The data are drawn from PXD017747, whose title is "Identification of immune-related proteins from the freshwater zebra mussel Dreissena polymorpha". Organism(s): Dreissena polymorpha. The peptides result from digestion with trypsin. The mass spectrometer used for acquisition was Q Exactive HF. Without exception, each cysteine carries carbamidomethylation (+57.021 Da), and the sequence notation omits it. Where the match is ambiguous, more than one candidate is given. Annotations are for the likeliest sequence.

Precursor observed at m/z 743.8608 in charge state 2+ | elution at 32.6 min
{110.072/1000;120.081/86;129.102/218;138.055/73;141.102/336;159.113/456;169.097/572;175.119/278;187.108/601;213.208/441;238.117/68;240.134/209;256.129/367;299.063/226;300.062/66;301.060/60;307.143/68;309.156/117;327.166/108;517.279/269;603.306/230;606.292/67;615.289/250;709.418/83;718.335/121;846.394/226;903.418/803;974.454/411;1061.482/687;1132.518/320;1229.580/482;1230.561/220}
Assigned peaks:
ion	m/z
y1	175.119
y5	603.306
y6	718.335
y8	846.394
y9	903.418
y10	974.454
y11	1061.482
y12	1132.518
y13	1229.580
y13^2+	615.289
b2	187.108
y13-H2O^2+	606.292
b2-H2O	169.097
b3-H2O	240.134
a2	159.113
internal PAS-H2O	238.117
internal PAS	256.129
internal APAS	327.166
Best candidate: SVAPASAGGADEVAER
Conf.: confident, 99%
Next best: -
Modified residues: none | Elemental formula: C60H99N19O25 | Monoisotopic mass: 1485.7059 Da | Protein match: HP domain-containing protein (DPMN_188841, A0A9D4IBQ5) | Species: Dreissena polymorpha | Order not shown by the fragments: S1-V2, G9-A10, E12-E15